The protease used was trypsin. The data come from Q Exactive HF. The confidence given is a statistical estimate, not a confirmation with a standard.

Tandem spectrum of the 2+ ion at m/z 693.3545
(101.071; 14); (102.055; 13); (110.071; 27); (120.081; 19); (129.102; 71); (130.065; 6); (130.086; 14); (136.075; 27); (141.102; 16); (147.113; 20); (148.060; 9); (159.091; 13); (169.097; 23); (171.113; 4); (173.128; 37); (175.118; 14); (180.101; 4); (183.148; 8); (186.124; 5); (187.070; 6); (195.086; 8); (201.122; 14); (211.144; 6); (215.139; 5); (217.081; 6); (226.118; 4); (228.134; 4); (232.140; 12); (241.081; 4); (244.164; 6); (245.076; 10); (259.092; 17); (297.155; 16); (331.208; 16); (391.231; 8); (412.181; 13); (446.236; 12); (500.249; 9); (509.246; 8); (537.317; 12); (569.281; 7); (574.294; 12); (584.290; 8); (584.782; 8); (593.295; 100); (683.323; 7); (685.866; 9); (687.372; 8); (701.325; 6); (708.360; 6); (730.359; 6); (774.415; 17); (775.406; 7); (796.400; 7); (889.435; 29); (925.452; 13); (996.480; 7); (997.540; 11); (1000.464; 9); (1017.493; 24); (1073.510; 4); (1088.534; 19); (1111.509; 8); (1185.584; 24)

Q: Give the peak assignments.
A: y1 +R at 175.118; y2 +G at 232.140; y3 +V at 331.208; y4 +D at 446.236; y5 +Q at 574.294; y6 +L at 687.372; y7 +S at 774.415; y8 +D at 889.435; y9 +Q at 1017.493; y9++ at 509.246; y10 +A at 1088.534; y11 +P at 1185.584; y11++ at 593.295; b2 +SL at 201.122; y9-NH3 at 1000.464; y9-H2O++ at 500.249; y11-H2O++ at 584.290; y11-NH3++ at 584.782; a2 at 173.128; internal PA-CO at 141.102; internal PA at 169.097; internal LP-CO at 183.148; internal LP at 211.144; internal PAQ at 297.155; internal PAQD at 412.181; Imm-Q at 101.071

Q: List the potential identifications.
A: SLPAQDSLQDVGR
Assignment confidence: confident
Looks chimeric with: FGNHINLEADEE, 2+, precursor 694.31. Ions: y1 at 148.060; b5 at 569.281; b6 at 683.323; b8 at 925.452; b10 at 1111.509